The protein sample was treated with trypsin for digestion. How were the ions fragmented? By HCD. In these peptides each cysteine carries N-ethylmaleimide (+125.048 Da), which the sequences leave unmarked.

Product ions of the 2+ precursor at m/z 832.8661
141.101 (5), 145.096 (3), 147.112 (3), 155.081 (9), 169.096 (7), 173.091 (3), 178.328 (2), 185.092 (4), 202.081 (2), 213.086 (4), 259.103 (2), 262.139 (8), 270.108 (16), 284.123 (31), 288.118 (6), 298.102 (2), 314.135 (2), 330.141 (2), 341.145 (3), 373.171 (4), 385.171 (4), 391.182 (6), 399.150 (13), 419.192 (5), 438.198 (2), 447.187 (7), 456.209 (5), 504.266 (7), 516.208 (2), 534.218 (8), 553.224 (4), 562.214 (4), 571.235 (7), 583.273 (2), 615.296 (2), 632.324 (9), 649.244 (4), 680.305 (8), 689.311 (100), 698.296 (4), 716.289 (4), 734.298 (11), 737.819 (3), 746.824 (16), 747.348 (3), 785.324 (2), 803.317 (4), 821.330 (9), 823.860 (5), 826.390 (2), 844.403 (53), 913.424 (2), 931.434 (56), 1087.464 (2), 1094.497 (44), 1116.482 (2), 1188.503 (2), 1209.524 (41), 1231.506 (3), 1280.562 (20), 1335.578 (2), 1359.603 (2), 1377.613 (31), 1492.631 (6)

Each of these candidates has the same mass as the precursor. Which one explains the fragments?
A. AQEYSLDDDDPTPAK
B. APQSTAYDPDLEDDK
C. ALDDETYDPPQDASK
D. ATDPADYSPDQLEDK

Selected: D, ATDPADYSPDQLEDK. b and y ions matched in the spectrum: 1 for A, 4 for B, 1 for C and 22 for D.

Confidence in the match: 99%
Ion assignments: PA-CO internal (141.10), a2 (145.10), y1 (147.11), b2-H2O (155.08), PA internal (169.10), b2 (173.09), SP internal (185.09), DP internal (213.09), y2 (262.14), b3-H2O (270.11), DPA internal (284.12), b3 (288.12), TDP internal (314.14), PDQ internal (341.15), y3-H2O (373.17), b4 (385.17), y3 (391.18), DPAD internal (399.15), b5-H2O (438.20), PADY internal (447.19), b5 (456.21), y4 (504.27), PADYS internal (534.22), b6-H2O (553.22), b6 (571.24), PDQLE internal (583.27), y5-NH3 (615.30), y5 (632.32), y12-H2O^2+ (680.31), y12^2+ (689.31), PDQLED internal (698.30), b7-H2O (716.29), b7 (734.30), y13-H2O^2+ (737.82), y13^2+ (746.82), y6 (747.35), b8-H2O (803.32), b8 (821.33), precursor-H2O^2+ (823.86), y7-H2O (826.39), y7 (844.40), y8-H2O (913.42), y8 (931.43), y9 (1094.50), y10 (1209.52), y11 (1280.56), y12-H2O (1359.60), y12 (1377.61), y13 (1492.63)